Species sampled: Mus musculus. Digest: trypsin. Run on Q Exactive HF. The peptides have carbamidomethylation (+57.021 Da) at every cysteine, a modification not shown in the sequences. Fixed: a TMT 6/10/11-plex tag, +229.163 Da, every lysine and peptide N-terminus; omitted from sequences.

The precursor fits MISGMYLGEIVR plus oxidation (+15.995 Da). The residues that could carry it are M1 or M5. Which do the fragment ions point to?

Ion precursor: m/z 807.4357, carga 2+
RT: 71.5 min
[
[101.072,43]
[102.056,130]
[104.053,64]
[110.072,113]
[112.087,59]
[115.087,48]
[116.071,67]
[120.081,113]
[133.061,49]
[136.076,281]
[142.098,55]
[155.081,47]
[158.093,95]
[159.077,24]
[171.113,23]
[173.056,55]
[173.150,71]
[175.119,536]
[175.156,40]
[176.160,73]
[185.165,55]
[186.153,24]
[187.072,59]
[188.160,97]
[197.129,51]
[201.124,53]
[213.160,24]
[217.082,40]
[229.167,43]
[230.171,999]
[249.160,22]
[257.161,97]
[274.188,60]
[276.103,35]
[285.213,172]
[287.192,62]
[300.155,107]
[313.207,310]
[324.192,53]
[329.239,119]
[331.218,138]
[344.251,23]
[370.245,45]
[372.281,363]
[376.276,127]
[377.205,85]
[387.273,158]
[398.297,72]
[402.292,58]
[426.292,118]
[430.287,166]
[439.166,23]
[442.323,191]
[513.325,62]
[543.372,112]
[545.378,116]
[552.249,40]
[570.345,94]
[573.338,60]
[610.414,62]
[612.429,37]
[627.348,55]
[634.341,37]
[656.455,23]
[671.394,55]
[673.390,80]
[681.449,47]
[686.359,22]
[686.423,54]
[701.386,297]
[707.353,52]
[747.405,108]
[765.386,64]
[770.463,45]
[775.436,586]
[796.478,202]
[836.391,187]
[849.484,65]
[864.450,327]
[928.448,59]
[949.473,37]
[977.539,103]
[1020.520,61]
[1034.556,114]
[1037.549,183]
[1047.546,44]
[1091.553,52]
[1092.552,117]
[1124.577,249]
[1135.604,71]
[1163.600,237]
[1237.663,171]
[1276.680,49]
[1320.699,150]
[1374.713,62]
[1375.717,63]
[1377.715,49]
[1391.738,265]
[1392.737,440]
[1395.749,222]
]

The site of modification is M1; the peptide is M(ox)ISGMYLGEIVR. A modification at M1 accounts for y9 at 1037.549, y10 at 1124.577 and y11 at 1237.663, whereas one at M5 does not.

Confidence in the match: 0.99
Assigned peaks: 102.056: imm. E; 104.053: imm. M; 112.087: imm. R-NH3; 136.076: imm. Y; 158.093: y1-NH3; 175.119: y1; 230.171: intact tag; 257.161: y2-NH3; 274.188: y2; 276.103: internal SGM; 300.155: internal LGE; 370.245: y3-NH3; 377.205: b1; 387.273: y3; 426.292: b2-CH4SO; 439.166: internal SGMY; 513.325: b3-CH4SO; 570.345: b4-CH4SO; 573.338: y5; 634.341: b4; 686.423: y6; 701.386: b5-CH4SO; 765.386: b5; 775.436: parent-CH4SO++; 849.484: y7; 864.450: b6-CH4SO; 928.448: b6; 977.539: b7-CH4SO; 1020.520: y9-NH3; 1034.556: b8-CH4SO; 1037.549: y9; 1124.577: y10; 1163.600: b9-CH4SO; 1237.663: y11; 1276.680: b10-CH4SO